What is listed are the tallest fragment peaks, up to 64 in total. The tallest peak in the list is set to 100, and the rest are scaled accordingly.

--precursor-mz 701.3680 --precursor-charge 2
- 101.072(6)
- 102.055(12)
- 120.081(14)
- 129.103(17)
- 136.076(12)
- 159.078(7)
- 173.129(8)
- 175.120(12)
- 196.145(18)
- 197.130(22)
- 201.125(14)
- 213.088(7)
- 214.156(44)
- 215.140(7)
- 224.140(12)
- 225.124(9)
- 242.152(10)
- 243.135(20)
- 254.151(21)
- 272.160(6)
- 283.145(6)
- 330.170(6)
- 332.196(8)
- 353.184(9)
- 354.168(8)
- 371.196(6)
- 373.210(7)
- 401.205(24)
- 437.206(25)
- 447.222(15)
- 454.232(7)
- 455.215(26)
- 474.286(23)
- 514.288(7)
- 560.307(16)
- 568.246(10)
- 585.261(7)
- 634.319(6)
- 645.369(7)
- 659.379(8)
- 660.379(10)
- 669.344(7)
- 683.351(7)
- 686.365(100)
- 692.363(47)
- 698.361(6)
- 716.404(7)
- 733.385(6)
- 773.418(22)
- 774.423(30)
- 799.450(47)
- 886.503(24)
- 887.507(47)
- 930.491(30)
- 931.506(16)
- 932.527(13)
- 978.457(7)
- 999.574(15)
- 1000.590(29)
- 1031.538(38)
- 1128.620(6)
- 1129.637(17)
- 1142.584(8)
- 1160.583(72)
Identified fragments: 175.120 (y1), 474.286 (y3), 686.365 (y5), 799.450 (y6), 930.491 (y7), 1031.538 (y8), 1160.583 (y9), 242.152 (b2), 371.196 (b3), 669.344 (y5-NH3), 224.140 (b2-H2O), 225.124 (b2-NH3), 353.184 (b3-H2O), 354.168 (b3-NH3), 454.232 (b4-H2O), 455.215 (b4-NH3), 698.361 (b6-H2O), 101.072 (a1), 214.156 (a2), 692.363 (prec-H2O++), 213.088 (internal-PD), 215.140 (internal-IE-CO), 243.135 (internal-IE), 102.055 (imm(E))
Rank 1: QIETMLPDLWR - secure
Mods: none; Bond coverage: 7 of 10; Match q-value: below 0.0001; From protein: Mechanosensitive ion channel family protein (DVU_1544, Q72BU0); Position in protein: 213-223; Taxon: Nitratidesulfovibrio vulgaris; Residues whose order the peaks leave open: Q1-I2, P7-D8, L9-W10
Likely co-fragmented peptide: ASLEILNVLDNAK, charge 2, m/z 700.40; its peaks: 159.078 (b2), 272.160 (b3), 332.196 (y3), 401.205 (b4), 447.222 (y4), 514.288 (b5), 560.307 (y5), 659.379 (y6), 773.418 (y7), 886.503 (y8)

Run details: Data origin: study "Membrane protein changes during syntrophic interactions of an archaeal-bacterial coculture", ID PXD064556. Species listed for the study: Nitratidesulfovibrio vulgaris str. Hildenborough and Methanococcus maripaludis S2. The sample: material: whole cells; medium: CCMA medium, anaerobic, 37 °C; time: stationary phase. The protease here was trypsin. Spectra were acquired by HCD fragmentation; the instrument was Orbitrap Exploris 480.